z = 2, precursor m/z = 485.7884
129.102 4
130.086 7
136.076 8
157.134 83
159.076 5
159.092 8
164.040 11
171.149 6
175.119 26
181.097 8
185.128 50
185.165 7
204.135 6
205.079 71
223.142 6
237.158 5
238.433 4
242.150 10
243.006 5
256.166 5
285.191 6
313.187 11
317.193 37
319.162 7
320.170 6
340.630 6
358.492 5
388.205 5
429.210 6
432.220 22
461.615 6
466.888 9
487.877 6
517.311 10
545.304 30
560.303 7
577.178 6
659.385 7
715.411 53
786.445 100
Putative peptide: ALAGLIDAAR
Assignment confidence: 99%
Modified residues: none
Formula: C42H75N13O13
Monoisotopic mass: 969.5607 Da
Precursor error: +1.6 ppm
Intensity explained: 64%
Protein: High-affinity zinc uptake system protein ZnuA (THSYN_27560, A0A2K8UGS6)
Organism: Candidatus Thiodictyon
Stretches of unproven order: A1-L2
Fragment assignments:
a2: 157.134
y1: 175.119
b2: 185.128
int LAG: 242.150
b3: 256.166
a4: 285.191
b4: 313.187
y3: 317.193
y4: 432.220
y5: 545.304
y7: 715.411
y8: 786.445

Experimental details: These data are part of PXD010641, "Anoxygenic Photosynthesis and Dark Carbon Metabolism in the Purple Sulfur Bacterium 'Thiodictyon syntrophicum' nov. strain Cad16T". The sample was obtained from Candidatus Thiodictyon syntrophicum str. Cad16. Recorded for this sample: strain: Cad16T; genome: GCA_002813775.1; material: cells from in situ dialysis bag culture; medium: autotrophic Pfennig's medium II; setting: Lake Cadagno chemocline, in situ. The proteins underwent trypsin digestion. The fragmentation method was HCD, and the measurements were made on Q Exactive.